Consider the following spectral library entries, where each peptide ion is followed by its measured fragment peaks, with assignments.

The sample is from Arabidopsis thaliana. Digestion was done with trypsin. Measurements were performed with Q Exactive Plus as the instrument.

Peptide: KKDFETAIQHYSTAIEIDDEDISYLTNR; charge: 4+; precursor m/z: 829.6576
mass=227.102;height=5
mass=227.175;height=5
mass=229.118;height=5 (internal-ID)
mass=231.061;height=5 (internal-DD)
mass=237.123;height=9
mass=243.134;height=5 (internal-IE)
mass=245.076;height=10 (internal-DE)
mass=265.117;height=4
mass=272.134;height=4 (y2-NH3)
mass=289.161;height=10 (y2)
mass=341.147;height=4
mass=356.148;height=4
mass=360.104;height=9 (internal-DDE)
mass=373.181;height=4 (y3-NH3)
mass=390.209;height=28 (y3)
mass=391.206;height=5
mass=473.187;height=4 (internal-EIDD)
mass=475.130;height=8 (internal-DDED)
mass=503.293;height=28 (y4)
mass=561.304;height=4
mass=588.213;height=4
mass=648.336;height=3 (b5)
mass=666.357;height=30 (y5)
mass=692.338;height=10
mass=717.252;height=4
mass=736.373;height=3
mass=753.389;height=100 (y6)
mass=766.381;height=3 (b13-H2O++)
mass=791.405;height=6
mass=801.898;height=9 (b14-H2O++)
mass=810.904;height=22 (b14++)
mass=820.421;height=4 (b7)
mass=853.441;height=5
mass=866.472;height=19 (y7)
mass=867.454;height=26 (b15++)
mass=905.447;height=5
mass=906.436;height=14
mass=906.966;height=5
mass=907.454;height=9
mass=923.457;height=4 (b16-NH3++)
mass=931.966;height=43 (b16++)
mass=942.478;height=3
mass=953.489;height=4
mass=964.464;height=4 (y8-NH3)
mass=981.500;height=25 (y8)
mass=988.511;height=10 (b17++)
mass=989.014;height=13 (b17++ iso1)
mass=1010.532;height=4
mass=1019.522;height=7
mass=1046.021;height=7 (b18++)
mass=1095.033;height=6 (b19-NH3++)
mass=1103.539;height=6 (b19++)
mass=1104.044;height=9 (b19++ iso1)
mass=1110.544;height=8 (y9)
mass=1120.562;height=4
mass=1130.591;height=4
mass=1168.554;height=7
mass=1207.577;height=9
mass=1216.580;height=6
mass=1217.060;height=8 (b21-NH3++)
mass=1225.578;height=27 (y10)
mass=1317.122;height=7 (b23-NH3++)
mass=1322.586;height=4 (y11-H2O)
mass=1340.602;height=12 (y11)
Confidence: confident, 99%

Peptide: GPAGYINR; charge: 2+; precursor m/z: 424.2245
mass=60.045;height=6
mass=69.071;height=5
mass=70.066;height=43 (P immonium)
mass=72.081;height=24
mass=74.061;height=6
mass=84.045;height=6
mass=84.081;height=22
mass=86.097;height=100 (L/I immonium)
mass=87.056;height=5 (N immonium)
mass=88.040;height=3
mass=101.072;height=3
mass=102.055;height=7
mass=104.053;height=12
mass=110.071;height=7
mass=112.087;height=3 (R-NH3 immonium)
mass=120.081;height=4
mass=127.087;height=23 (a2)
mass=129.102;height=40
mass=130.086;height=9
mass=136.076;height=11 (Y immonium)
mass=141.102;height=3
mass=143.118;height=3
mass=147.113;height=16
mass=148.097;height=7
mass=155.082;height=19 (b2)
mass=157.134;height=10
mass=159.113;height=3
mass=169.134;height=4
mass=173.128;height=42
mass=175.119;height=11 (y1)
mass=185.128;height=7
mass=187.144;height=6
mass=197.128;height=7
mass=200.140;height=4
mass=201.123;height=11
mass=215.139;height=7
mass=221.961;height=7
mass=225.124;height=4
mass=226.118;height=4 (b3)
mass=239.971;height=7
mass=243.134;height=3
mass=258.144;height=4
mass=262.152;height=3
mass=270.018;height=4
mass=276.156;height=4
mass=278.024;height=8
mass=303.625;height=6
mass=304.110;height=7
mass=310.679;height=5
mass=357.151;height=7
mass=387.190;height=3
mass=395.714;height=4 (y7++)
mass=402.246;height=5 (y3)
mass=501.303;height=5
mass=518.281;height=4
mass=565.307;height=3 (y4)
mass=620.349;height=3
mass=622.331;height=14 (y5)
mass=647.324;height=10
mass=652.352;height=3
mass=662.370;height=3
mass=693.368;height=19 (y6)
mass=717.377;height=3
mass=733.422;height=6
Confidence: fairly confident, 95%

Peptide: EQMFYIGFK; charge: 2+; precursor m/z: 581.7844
mass=84.045;height=50 (E-H2O immonium)
mass=84.081;height=24 (K-NH3 immonium)
mass=86.097;height=62 (L/I immonium)
mass=87.056;height=4
mass=88.040;height=5
mass=97.524;height=7
mass=102.055;height=44 (a1)
mass=104.053;height=73 (M immonium)
mass=110.072;height=11
mass=120.081;height=75 (F immonium)
mass=129.066;height=67
mass=129.102;height=51 (y1-H2O)
mass=130.065;height=9
mass=130.086;height=14 (y1-NH3)
mass=136.076;height=35 (Y immonium)
mass=147.077;height=18
mass=147.113;height=47 (y1)
mass=159.092;height=6
mass=159.113;height=6
mass=167.082;height=5
mass=173.092;height=6
mass=175.119;height=10
mass=177.102;height=6
mass=185.165;height=4
mass=195.077;height=10
mass=199.181;height=5
mass=200.139;height=5
mass=203.120;height=5
mass=212.103;height=23
mass=213.159;height=6
mass=223.070;height=12
mass=240.098;height=93 (b2-H2O)
mass=241.081;height=11 (b2-NH3)
mass=249.160;height=8
mass=251.121;height=13 (internal-MF-CO)
mass=258.108;height=28 (b2)
mass=276.168;height=8
mass=277.154;height=8 (y2-NH3)
mass=278.113;height=8
mass=279.116;height=14 (internal-MF)
mass=283.144;height=8 (internal-FY-CO)
mass=294.181;height=22 (y2)
mass=295.141;height=11
mass=311.139;height=10 (internal-FY)
mass=323.146;height=5
mass=334.177;height=11 (y3-NH3)
mass=343.144;height=8
mass=351.203;height=100 (y3)
mass=354.111;height=8
mass=358.206;height=5
mass=371.138;height=48 (b3-H2O)
mass=442.179;height=16 (internal-MFY)
mass=453.247;height=7
mass=464.286;height=56 (y4)
mass=473.185;height=8
mass=481.242;height=4 (internal-FYIG)
mass=490.212;height=6
mass=508.257;height=7
mass=518.208;height=10 (b4-H2O)
mass=525.298;height=9
mass=627.350;height=73 (y5)
mass=774.420;height=64 (y6)
mass=905.459;height=61 (y7)
mass=1016.487;height=4 (y8-NH3)
Confidence: confident, 99%

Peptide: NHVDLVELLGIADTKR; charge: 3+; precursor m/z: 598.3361
mass=129.102;height=17
mass=130.065;height=18
mass=136.075;height=29
mass=143.118;height=13 (internal-LG-CO)
mass=147.112;height=9
mass=159.077;height=7
mass=171.113;height=7 (internal-LG)
mass=175.119;height=23 (y1)
mass=183.150;height=8
mass=185.091;height=9
mass=199.181;height=9
mass=201.125;height=8
mass=235.083;height=16 (b2-NH3)
mass=252.109;height=18 (b2)
mass=351.178;height=6 (b3)
mass=351.986;height=6
mass=394.821;height=7
mass=404.262;height=23 (y3)
mass=431.176;height=7
mass=466.201;height=8 (b4)
mass=519.291;height=19 (y4)
mass=579.289;height=21 (b5)
mass=590.328;height=46 (y5)
mass=638.286;height=14
mass=663.305;height=8
mass=678.360;height=19 (b6)
mass=679.373;height=10
mass=703.410;height=18 (y6)
mass=751.379;height=14
mass=760.430;height=100 (y7)
mass=807.401;height=79 (b7)
mass=873.512;height=28 (y8)
mass=897.462;height=8
mass=920.483;height=22 (b8)
Confidence: confident, 99%